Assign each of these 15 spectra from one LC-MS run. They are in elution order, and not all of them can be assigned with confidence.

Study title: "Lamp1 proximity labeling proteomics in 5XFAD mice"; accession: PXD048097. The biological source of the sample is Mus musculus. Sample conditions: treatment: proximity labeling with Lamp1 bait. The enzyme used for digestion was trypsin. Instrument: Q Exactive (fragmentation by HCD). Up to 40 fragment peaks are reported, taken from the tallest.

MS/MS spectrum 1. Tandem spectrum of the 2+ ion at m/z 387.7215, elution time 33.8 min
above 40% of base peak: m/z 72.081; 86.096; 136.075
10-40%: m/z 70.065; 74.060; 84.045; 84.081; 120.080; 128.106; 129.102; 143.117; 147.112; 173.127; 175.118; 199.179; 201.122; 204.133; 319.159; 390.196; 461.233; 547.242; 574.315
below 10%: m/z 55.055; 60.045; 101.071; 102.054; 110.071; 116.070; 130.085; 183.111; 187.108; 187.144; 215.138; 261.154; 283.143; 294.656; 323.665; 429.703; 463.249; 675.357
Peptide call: VTLAAN(+0.98)GK (99%)
Explained intensity: 62%
Source protein: Excitatory amino acid transporter 2 (Slc1a2, P43006)
Location: 550-557
Order taken from the database: none
Peak labels: 72.081: imm V, 74.060: imm T, 84.081: imm K-NH3, 86.096: imm L/I, 129.102: y1-H2O, 130.085: y1-NH3, 147.112: y1, 173.127: a2, 183.111: b2-H2O, 187.108: y2-NH3, 187.144: int(TL-CO), 201.122: b2, 204.133: y2, 215.138: int(TL), 319.159: y3, 390.196: y4, 461.233: y5, 574.315: y6, 675.357: y7

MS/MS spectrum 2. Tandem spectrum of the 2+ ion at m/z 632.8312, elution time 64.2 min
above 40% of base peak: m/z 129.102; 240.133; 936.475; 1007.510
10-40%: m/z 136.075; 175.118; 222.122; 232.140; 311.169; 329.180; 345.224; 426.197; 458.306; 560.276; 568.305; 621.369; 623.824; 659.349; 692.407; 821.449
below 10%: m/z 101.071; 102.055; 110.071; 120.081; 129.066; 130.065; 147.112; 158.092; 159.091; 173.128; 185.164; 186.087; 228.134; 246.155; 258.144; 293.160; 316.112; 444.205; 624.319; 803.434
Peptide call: Q(+0.98)KADEAYLIGR (99%)
Explained intensity: 67%
Order taken from the database: none
Peak labels: 102.055: a1, 136.075: imm Y, 158.092: y1-NH3, 175.118: y1, 232.140: y2, 240.133: b2-H2O, 258.144: b2, 311.169: b3-H2O, 316.112: int(ADE), 329.180: b3, 345.224: y3, 426.197: b4-H2O, 444.205: b4, 458.306: y4, 568.305: y10²⁺, 621.369: y5, 623.824: precursor-H2O²⁺, 624.319: precursor-NH3²⁺, 692.407: y6, 803.434: y7-H2O, 821.449: y7, 936.475: y8, 1007.510: y9

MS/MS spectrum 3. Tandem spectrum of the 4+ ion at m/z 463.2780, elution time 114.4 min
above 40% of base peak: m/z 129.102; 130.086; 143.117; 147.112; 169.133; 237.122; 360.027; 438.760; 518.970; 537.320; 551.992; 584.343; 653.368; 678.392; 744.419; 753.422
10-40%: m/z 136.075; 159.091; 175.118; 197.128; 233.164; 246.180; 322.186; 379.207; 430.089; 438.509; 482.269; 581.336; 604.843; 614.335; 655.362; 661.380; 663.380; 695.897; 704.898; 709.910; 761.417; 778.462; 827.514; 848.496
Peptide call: VPVIRPDVAK(+14.02)WELSVK (35%) / something unlisted (65%)
Peak labels: 129.102: y1-H2O, 130.086: y1-NH3, 147.112: y1, 159.091: imm W, 169.133: a2, 197.128: b2, 246.180: y2, 438.509: y15⁴⁺, 438.760: y15⁴⁺ M+1, 482.269: int(IRPD), 518.970: y13³⁺, 537.320: y9²⁺, 551.992: y14³⁺, 584.343: y15³⁺, 678.392: int(PVIRPD), 761.417: y6

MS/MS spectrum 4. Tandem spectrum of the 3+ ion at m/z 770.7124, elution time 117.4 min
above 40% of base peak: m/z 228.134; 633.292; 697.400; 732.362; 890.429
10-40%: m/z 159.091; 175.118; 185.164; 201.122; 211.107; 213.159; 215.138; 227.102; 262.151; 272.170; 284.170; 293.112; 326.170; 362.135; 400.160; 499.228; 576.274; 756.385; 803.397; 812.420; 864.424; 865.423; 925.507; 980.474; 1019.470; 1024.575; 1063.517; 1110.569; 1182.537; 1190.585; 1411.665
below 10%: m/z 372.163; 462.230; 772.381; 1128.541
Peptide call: VQLGGSDQLGNIM(+15.99)SGYEFIHK with an M+1 precursor (60%) / something unlisted (40%)
Peak labels: 211.107: b2-NH3, 228.134: b2, 284.170: y2, 980.474: y8, 1063.517: y9-CH4SO, 1411.665: y12

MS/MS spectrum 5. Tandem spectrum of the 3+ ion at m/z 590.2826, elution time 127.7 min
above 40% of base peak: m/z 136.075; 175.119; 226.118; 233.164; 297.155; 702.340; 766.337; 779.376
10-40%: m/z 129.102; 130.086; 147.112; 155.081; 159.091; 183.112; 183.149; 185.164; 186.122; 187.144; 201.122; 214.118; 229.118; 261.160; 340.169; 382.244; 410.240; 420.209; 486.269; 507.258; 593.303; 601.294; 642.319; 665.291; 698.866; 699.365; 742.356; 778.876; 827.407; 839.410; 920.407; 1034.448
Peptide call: FIPGAALNSMTDM(+15.99)LDR with an M+1 precursor (50%) / FIPGAALN(+0.98)SMTDM(+15.99)LDR (30%) / something unlisted (20%)
Peak labels (top candidate): 175.119: y1, 226.118: int(PGA), 233.164: a2, 261.160: b2, 297.155: int(PGAA), 410.240: int(PGAAL), 486.269: b5, 601.294: y5-CH4SO, 665.291: y5, 702.340: y6-CH4SO, 766.337: y6, 920.407: y8-CH4SO, 1034.448: y9-CH4SO

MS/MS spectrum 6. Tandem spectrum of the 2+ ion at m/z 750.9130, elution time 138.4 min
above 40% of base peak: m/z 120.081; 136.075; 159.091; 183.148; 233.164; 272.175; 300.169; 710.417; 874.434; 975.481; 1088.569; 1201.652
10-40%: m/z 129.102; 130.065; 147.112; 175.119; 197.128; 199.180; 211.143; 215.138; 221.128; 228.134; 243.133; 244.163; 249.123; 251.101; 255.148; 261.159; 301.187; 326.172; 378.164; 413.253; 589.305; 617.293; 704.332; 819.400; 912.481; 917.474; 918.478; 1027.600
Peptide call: WLLLTGISAQQN(+0.98)R (70%) / WLLLTGISAQQ(+0.98)NR (15%) / WLLLTGISAQ(+0.98)QNR (15%)
Peak labels (top candidate): 159.091: imm W, 175.119: y1, 197.128: int(LT-H2O), 215.138: int(LT), 272.175: a2, 300.169: b2, 413.253: b3, 617.293: y5, 704.332: y6, 874.434: y8, 975.481: y9, 1088.569: y10, 1201.652: y11

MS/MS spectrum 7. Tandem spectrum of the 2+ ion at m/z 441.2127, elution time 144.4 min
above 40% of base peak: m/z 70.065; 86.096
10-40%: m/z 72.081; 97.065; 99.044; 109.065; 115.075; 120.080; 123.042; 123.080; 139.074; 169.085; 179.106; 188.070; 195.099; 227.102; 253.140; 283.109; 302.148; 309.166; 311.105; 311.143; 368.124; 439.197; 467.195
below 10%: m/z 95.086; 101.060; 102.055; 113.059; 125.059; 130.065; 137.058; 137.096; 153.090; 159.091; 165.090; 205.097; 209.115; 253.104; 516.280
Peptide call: M(+15.99)YGVLPW (99%)
Explained intensity: 50%
Source protein: Myelin proteolipid protein (Plp1, P60202)
Location: 206-212
Termini: one end was not made by the enzyme
Order taken from the database: M1-Y2
Peak labels: 70.065: imm P, 72.081: imm V, 86.096: imm L/I, 159.091: imm W, 205.097: y1, 283.109: a2, 302.148: y2, 311.105: b2, 368.124: b3, 439.197: a4, 467.195: b4, 516.280: b5-CH4SO

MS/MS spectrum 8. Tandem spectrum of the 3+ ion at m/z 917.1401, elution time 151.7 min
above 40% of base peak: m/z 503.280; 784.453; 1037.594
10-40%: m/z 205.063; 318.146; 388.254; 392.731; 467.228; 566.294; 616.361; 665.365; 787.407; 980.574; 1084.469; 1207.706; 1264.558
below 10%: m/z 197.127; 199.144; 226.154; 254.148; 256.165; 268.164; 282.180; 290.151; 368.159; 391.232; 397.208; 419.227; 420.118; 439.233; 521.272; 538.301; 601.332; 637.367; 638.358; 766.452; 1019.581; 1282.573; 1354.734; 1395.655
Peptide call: VVGYFVSGC(+57.02)DPTIM(+15.99)GIGPVPAIN(+0.98)GALK (99%)
Explained intensity: 89%
Source protein: 3-ketoacyl-CoA thiolase, mitochondrial (Acaa2, Q8BWT1)
Location: 279-305
Order taken from the database: S7-D10, P11-T12, G15-I16, P18-V19, P20-A21, G24-K27
Peak labels: 197.127: int(PV), 199.144: b2, 205.063: int(M(+15.99)G), 254.148: int(GPV), 256.165: b3, 268.164: int(IGP), 282.180: int(PAI), 318.146: int(IM(+15.99)G), 368.159: int(GYF), 388.254: y4, 391.232: a4, 392.731: y8²⁺, 397.208: int(PAIN(+0.98)), 419.227: b4, 420.118: int(SGC(+57.02)D), 467.228: int(VGYF), 503.280: y5, 538.301: a5, 566.294: b5, 616.361: y6, 637.367: a6, 665.365: b6, 784.453: y8, 980.574: y10, 1037.594: y11, 1084.469: b10, 1207.706: y13, 1264.558: b12-H2O, 1282.573: b12, 1354.734: y14, 1395.655: b13

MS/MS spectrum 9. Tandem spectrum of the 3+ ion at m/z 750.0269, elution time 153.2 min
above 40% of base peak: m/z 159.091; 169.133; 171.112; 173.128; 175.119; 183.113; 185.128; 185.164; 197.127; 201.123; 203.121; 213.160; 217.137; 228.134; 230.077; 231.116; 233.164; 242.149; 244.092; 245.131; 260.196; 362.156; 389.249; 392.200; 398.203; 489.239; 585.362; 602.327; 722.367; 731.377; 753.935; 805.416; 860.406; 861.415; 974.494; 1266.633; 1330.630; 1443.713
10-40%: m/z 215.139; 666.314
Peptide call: AGDSLMVMIAMK(+226.08)M(+15.99)EHTIK (25%) / AGDSLMVMIAM(+15.99)K(+226.08)MEHTIK (10%) / something unlisted (65%)
Peak labels (top candidate): 244.092: b3, 260.196: y2, 1266.633: y9-CH4SO, 1330.630: y9, 1443.713: y10

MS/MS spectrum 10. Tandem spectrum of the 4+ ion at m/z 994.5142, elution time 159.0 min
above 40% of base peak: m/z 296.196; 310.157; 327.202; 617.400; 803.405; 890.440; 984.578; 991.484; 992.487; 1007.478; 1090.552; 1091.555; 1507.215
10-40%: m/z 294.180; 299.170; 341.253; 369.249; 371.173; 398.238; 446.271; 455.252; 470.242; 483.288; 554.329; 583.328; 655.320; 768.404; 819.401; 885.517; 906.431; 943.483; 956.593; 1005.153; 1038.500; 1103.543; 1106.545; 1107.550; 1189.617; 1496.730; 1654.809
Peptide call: AIAIAAGVPVVPGTDSPISSLHEAHEFSNTYGFPIIFK with a sodium ion in place of a proton (+21.982 Da); the site is not settled (40%) / something unlisted (60%)
Peak labels: 294.180: y2, 341.253: a4, 369.249: b4, 617.400: y5, 1005.153: y27³⁺, 1103.543: y30³⁺, 1507.215: y27²⁺, 1654.809: y30²⁺

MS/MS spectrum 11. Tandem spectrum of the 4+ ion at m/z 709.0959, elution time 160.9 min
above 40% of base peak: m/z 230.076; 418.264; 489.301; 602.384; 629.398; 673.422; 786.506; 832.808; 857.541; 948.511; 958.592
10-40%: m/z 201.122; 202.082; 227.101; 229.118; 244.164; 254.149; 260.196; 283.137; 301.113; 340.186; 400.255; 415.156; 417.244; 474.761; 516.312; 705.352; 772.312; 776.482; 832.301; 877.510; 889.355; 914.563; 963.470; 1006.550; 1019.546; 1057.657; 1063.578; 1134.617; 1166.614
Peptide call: NDANPETHAFVTSPEIVTALAIAGTLK with an iron(III) ion in place of three protons (+52.911 Da) (unlocalised) (90%)
Source protein: Aconitate hydratase, mitochondrial (Aco2, Q99KI0)
Location: 480-506
Peak labels: 201.122: y4-NH3²⁺, 202.082: a2, 227.101: int(PE), 230.076: b2, 260.196: y2, 283.137: int(ANP), 301.113: b3, 400.255: y4-H2O, 415.156: b4, 418.264: y4, 489.301: y5, 602.384: y6, 673.422: y7, 786.506: y8, 857.541: y9, 958.592: y10, 1057.657: y11

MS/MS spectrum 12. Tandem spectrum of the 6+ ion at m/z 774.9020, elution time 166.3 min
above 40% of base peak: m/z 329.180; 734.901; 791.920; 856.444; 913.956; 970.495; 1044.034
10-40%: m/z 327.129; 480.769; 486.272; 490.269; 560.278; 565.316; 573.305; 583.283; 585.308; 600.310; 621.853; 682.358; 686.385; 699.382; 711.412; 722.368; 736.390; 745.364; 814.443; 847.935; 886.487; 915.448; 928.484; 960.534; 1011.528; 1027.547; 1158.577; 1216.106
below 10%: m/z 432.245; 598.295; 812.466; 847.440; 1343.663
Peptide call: TNIPFLQNVLNNQQFLAGTVDTQFIDENPELFQLRPAQNR with an M+1 precursor (80%) / something unlisted (20%)
Peak labels: 329.180: b3, 486.272: int(PFLQ), 490.269: y12³⁺, 565.316: y9²⁺, 573.305: b5, 585.308: y5, 600.310: int(PFLQN), 621.853: y10²⁺, 686.385: b6, 699.382: int(PFLQNV), 734.901: y12²⁺, 791.920: y13²⁺, 814.443: b7, 847.440: y14-H2O²⁺, 847.935: y14-NH3²⁺, 856.444: y14²⁺, 913.956: y15²⁺, 928.484: b8, 970.495: y16²⁺, 1027.547: b9, 1044.034: y17²⁺, 1158.577: y19²⁺, 1216.106: y20²⁺

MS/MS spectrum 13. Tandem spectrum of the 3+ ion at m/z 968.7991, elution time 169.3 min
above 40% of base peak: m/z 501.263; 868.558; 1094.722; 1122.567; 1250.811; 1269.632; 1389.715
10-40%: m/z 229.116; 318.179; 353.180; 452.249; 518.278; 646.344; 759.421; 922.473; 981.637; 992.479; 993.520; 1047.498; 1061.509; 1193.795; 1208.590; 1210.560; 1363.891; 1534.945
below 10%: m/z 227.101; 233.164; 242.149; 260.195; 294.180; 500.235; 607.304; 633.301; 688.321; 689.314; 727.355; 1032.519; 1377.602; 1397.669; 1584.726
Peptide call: GFLAIDGFTQYLLSPEC(+57.02)DIFDPEQK with an M+1 precursor (45%) / something unlisted (55%)
Peak labels: 318.179: b3, 501.263: y4, 689.314: y11²⁺, 922.473: b9, 1032.519: b10-H2O, 1377.602: y11

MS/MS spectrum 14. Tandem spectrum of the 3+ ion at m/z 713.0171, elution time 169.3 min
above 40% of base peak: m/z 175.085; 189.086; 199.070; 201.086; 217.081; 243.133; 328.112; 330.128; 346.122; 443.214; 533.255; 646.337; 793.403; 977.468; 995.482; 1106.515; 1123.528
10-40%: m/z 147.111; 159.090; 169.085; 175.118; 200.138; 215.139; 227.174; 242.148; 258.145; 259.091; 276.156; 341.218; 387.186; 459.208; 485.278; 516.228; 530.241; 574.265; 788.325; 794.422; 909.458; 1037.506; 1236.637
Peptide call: DTELAEELLQW(+15.99)FLQEEK (90%)
Explained intensity: 85%
Order taken from the database: D1-T2, Q14-E15
Peak labels: 147.111: y1, 159.090: imm W, 189.086: a2, 199.070: b2-H2O, 201.086: int(AE), 215.139: int(EL-CO), 217.081: b2, 227.174: int(LL), 242.148: int(LQ), 243.133: int(EL), 258.145: y2-H2O, 259.091: int(EE), 276.156: y2, 328.112: b3-H2O, 330.128: int(AEE), 346.122: b3, 387.186: y3-H2O, 443.214: int(ELAE), 459.208: b4, 516.228: y4-NH3, 530.241: b5, 533.255: y4, 646.337: y5, 788.325: b7, 793.403: y6, 977.468: y7-H2O, 995.482: y7, 1106.515: y8-NH3, 1123.528: y8, 1236.637: y9

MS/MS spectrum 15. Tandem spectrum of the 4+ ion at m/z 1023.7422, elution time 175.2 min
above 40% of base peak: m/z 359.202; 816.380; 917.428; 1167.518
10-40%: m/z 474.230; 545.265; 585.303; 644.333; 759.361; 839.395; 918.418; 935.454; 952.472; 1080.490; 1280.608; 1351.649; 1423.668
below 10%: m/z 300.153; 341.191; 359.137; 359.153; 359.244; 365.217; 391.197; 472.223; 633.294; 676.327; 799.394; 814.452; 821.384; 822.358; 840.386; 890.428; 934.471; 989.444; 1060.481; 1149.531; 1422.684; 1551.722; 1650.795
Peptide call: not identified